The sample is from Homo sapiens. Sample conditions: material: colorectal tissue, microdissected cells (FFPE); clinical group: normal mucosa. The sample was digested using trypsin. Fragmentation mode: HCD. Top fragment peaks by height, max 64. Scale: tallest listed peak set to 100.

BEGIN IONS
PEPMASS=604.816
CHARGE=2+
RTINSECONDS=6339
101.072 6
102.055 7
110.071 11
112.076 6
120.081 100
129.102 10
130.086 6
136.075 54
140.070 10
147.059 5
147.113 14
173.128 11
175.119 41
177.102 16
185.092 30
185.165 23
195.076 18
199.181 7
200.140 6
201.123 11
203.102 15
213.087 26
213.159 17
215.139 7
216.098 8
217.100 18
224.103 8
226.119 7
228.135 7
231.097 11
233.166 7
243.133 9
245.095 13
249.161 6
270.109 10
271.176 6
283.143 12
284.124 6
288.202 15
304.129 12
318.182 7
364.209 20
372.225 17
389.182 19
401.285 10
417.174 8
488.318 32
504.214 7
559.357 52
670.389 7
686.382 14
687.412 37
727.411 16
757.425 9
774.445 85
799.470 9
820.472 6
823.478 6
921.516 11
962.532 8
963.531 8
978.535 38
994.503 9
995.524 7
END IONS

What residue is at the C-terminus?
Arginine, i.e. R.

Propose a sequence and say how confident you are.
ETGFSQASLLR
Reliability: 0.99

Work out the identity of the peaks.
m/z 101.072: imm Q
m/z 102.055: a1
m/z 120.081: imm F
m/z 173.128: SL-CO internal
m/z 175.119: y1
m/z 201.123: SL internal
m/z 203.102: a2
m/z 213.087: b2-H2O
m/z 216.098: SQ internal
m/z 231.097: b2
m/z 270.109: b3-H2O
m/z 271.176: y2-NH3
m/z 288.202: y2
m/z 401.285: y3
m/z 417.174: b4-H2O
m/z 488.318: y4
m/z 559.357: y5
m/z 670.389: y6-NH3
m/z 687.412: y6
m/z 757.425: y7-NH3
m/z 774.445: y7
m/z 921.516: y8
m/z 978.535: y9

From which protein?
Calcineurin B homologous protein 2 (CHP2, O43745), residues 20 to 30.